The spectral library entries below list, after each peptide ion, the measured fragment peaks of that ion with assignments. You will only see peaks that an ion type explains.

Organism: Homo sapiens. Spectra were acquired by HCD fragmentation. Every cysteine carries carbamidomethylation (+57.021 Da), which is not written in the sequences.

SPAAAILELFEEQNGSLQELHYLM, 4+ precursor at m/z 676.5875
110.071 15 imm H
120.081 91 imm F
136.075 19 imm Y
150.058 63 y1
185.091 7 b2
233.164 9 internal LF-28
240.097 12 internal EQ-18
240.133 9 internal PAA
242.150 5 internal LQ
243.108 5 internal QN
243.133 11 internal LE
249.123 12 internal FE-28
249.159 6 internal YL-28
251.149 9 internal LH
256.128 11 b3
258.108 15 internal EQ
261.159 9 internal LF
263.141 7 y2
273.134 5 internal HY-28
277.117 29 internal FE
277.153 7 internal YL
301.129 16 internal HY
311.170 19 internal PAAA
327.166 16 b4
356.218 5 internal ILE
369.140 14 internal EEQ-18
370.208 5 a5
380.192 27 b5-18
387.151 6 internal EEQ
390.203 5 internal ELF
398.202 56 b5
406.159 11 internal FEE
414.212 18 internal LHY
424.254 16 internal PAAAI
483.289 17 a6
493.277 12 b6-18
508.246 8 internal QELH
511.286 85 b6
515.258 5 y8-17^2
537.340 9 internal PAAAIL
543.255 14 internal ELHY
563.264 23 y4
596.378 6 a7
606.361 8 b7-18
624.370 40 b7
725.420 5 a8
735.400 16 b8-18
753.411 100 b8
805.388 16 y6
848.484 10 b9-18
866.496 50 b9
915.436 8 y7-18
916.423 18 y7-17
933.445 19 y7
1013.557 13 b10
1046.528 12 y8
1133.552 6 y9
1142.609 7 b11
1190.581 10 y10
1304.628 8 y11
Conf.: almost certain

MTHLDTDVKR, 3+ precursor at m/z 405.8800
110.072 43 imm H
143.598 3 y2-17^2
157.109 2 y1-18
158.093 4 y1-17
175.119 67 y1
189.087 3 internal DT-28
193.132 4 y3-17^2
199.072 2 internal DT-18
201.124 3 internal LD-28
201.645 100 y3^2
205.101 12 a2
211.119 2 internal TH-28
217.083 8 internal DT
221.104 9 internal TH-18
223.156 24 internal HL-28
228.171 2 internal VK
229.119 5 internal LD
233.096 4 b2
239.114 34 internal TH
251.151 34 internal HL
259.159 5 y4^2
285.204 3 y2-18
286.188 10 y2-17
300.678 5 y5-18^2
303.215 82 y2
309.683 23 y5^2
314.099 2 internal DTD-18
328.515 8 y8^3
332.110 2 internal DTD
334.188 3 internal THL-18
352.145 8 b3-18
352.199 9 internal THL
358.191 2 y6-18^2
362.196 3 y9^3
366.178 12 internal HLD
367.197 6 y6^2
370.155 16 b3
385.257 4 y3-17
402.283 56 y3
414.733 3 y7-18^2
423.739 8 y7^2
445.194 2 internal LDTD
467.227 9 internal THLD
492.268 22 y8^2
499.301 2 y4-18
500.286 2 y4-17
517.312 18 y4
542.793 6 y9^2
598.267 7 b5
600.351 2 y5-18
618.359 33 y5
715.375 5 y6-18
733.386 39 y6
796.333 2 b7-18
814.341 4 b7
828.460 3 y7-18
829.452 2 y7-17
846.470 34 y7
Conf.: highly likely

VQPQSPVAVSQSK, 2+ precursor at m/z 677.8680
101.071 20 imm Q
129.102 86 y1-18
130.086 22 y1-17
147.112 31 y1
200.140 13 a2
211.107 71 b2-17
216.134 9 y2-18
228.134 84 b2
234.144 29 y2
268.166 34 internal PVA
295.139 9 internal PQS-18
303.131 5 internal SQS
313.151 100 internal PQS
345.176 9 y3-17
355.197 23 internal SPVA
367.235 15 internal PVAV
449.235 86 y4
454.267 21 internal PVAVS
506.778 7 y10-18^2
509.269 5 internal PQSPV
548.304 25 y5
555.794 17 y11-17^2
564.305 35 y11^2
580.305 18 internal PQSPVA
619.340 51 y6
718.406 8 y7
797.445 6 y8-18
815.460 89 y8
902.495 100 y9
1030.544 5 y10
1127.606 63 y11
Conf.: almost certain

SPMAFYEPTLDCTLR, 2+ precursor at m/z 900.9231
133.043 3 imm C(cam)
136.076 18 imm Y
157.098 20 a2
175.119 27 y1
185.092 25 b2
187.144 3 internal TL-28
197.129 8 internal TL-18
199.108 4 internal PT
201.106 8 internal PM-28
203.085 3 internal MA
215.139 7 internal TL
229.100 12 internal PM
298.122 28 b3-18
300.137 19 internal PMA
312.155 3 internal TLD-18
316.133 28 b3
330.166 3 internal TLD
359.177 9 a4
369.161 9 b4-18
387.170 47 b4
447.205 7 internal PMAF
506.246 15 a5
516.227 9 b5-18
534.240 20 b5
549.285 27 y4
664.306 4 y5
679.293 3 b6-18
697.304 4 b6
777.395 3 y6
826.349 3 b7
958.469 3 y8-17
975.494 100 y8
1086.527 7 y9-18
1104.536 37 y9
1267.600 54 y10
1414.666 32 y11
1485.715 14 y12
Conf.: almost certain

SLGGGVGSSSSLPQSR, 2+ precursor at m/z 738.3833
201.122 4 b2
216.099 3 internal QS
354.175 7 b5-18
426.234 4 internal SLPQ
443.259 8 a6
471.255 6 b6
487.261 51 y4
600.347 15 y5
615.315 4 b8
687.373 13 y6
774.414 14 y7
861.440 22 y8
948.467 18 y9
1005.491 100 y10
1104.569 6 y11
1161.581 6 y12
1218.608 6 y13
1275.612 21 y14
Conf.: almost certain